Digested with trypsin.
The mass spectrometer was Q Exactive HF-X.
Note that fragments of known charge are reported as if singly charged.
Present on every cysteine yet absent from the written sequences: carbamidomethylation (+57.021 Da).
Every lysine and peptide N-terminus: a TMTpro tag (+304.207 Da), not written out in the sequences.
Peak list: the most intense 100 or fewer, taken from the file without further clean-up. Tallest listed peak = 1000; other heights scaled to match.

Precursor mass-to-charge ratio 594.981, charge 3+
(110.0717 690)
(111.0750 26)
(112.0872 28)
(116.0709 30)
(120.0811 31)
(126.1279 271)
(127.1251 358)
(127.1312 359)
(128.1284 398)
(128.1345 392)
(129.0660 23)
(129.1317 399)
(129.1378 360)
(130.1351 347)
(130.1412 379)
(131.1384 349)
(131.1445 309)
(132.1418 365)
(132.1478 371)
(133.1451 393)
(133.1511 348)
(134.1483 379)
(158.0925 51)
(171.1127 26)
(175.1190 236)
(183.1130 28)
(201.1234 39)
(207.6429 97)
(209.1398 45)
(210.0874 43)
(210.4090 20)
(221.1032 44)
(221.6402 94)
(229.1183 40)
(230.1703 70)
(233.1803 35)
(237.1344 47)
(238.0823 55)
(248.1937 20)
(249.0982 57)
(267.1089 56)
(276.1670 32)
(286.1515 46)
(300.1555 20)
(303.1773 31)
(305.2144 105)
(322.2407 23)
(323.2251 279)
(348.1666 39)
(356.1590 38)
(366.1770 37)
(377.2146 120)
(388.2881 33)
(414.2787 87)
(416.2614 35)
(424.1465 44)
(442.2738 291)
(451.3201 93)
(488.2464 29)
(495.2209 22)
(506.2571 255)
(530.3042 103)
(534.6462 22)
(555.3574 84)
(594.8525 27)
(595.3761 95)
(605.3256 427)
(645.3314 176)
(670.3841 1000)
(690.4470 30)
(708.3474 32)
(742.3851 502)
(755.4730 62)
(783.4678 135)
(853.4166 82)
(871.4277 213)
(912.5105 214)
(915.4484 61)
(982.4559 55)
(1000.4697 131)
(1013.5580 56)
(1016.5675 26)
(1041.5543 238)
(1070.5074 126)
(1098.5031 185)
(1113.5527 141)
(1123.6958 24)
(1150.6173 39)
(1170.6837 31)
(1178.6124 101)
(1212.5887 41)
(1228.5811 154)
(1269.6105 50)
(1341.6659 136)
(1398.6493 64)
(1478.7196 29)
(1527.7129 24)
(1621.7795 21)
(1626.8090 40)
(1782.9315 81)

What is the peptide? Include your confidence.
HLDLEEHVETTR
Estimated confidence: 99%
Not ruled out: none in contention

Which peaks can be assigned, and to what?
670.38 [b3]; 110.07 [imm H]; 742.39 [y6]; 605.33 [y5]; 129.13 [reporter]; 128.13 [reporter]; 133.15 [reporter]; 128.13 [reporter]; 130.14 [reporter]; 134.15 [reporter]; 132.15 [reporter]; 132.14 [reporter]; 129.14 [reporter]; 127.13 [reporter]; 127.13 [reporter]; 131.14 [reporter]; 133.15 [reporter]; 130.14 [reporter]; 131.14 [reporter]; 442.27 [b1]; 126.13 [reporter]; 506.26 [y4]; 1041.55 [b6]; 175.12 [y1]; 912.51 [b5]; 871.43 [y7]; 1228.58 [y10]; 1113.55 [y9]; 1341.67 [y11]; 783.47 [b4]; 1000.47 [y8]; 377.21 [y3]; 305.21 [intact tag]; 1178.61 [b7]; 221.64 [b1^2]; 414.28 [a1]; 555.36 [b2]; 853.42 [y7-H2O]; 1782.93 [precursor]; 755.47 [a4]; 249.10 [int(EH-H2O)]; 267.11 [int(EH)]; 1013.56 [a6]; 982.46 [y8-H2O]; 158.09 [y1-NH3]; 237.13 [int(HV)]; 209.14 [int(HV-CO)]; 229.12 [int(LD)]; 1150.62 [a7]; 201.12 [int(LD-CO)]; 348.17 [int(EHV-H2O)]; 366.18 [int(EHV)]; 276.17 [y2]; 488.25 [y4-H2O]; 112.09 [imm R-NH3]; 111.08 [imm H iso1]; 495.22 [int(EEHV)]

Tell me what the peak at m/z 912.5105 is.
The peak at m/z 912.5105 is the ion b5, which here means the first 5 residues (HLDLE), charge 1+.

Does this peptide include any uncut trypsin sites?
No missed sites.

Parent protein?
RNA-binding protein 20 (RBM20, A0A9F2REA0), residues 242 to 253.

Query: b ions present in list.
b1, b2, b3, b4, b5, b6 and b7.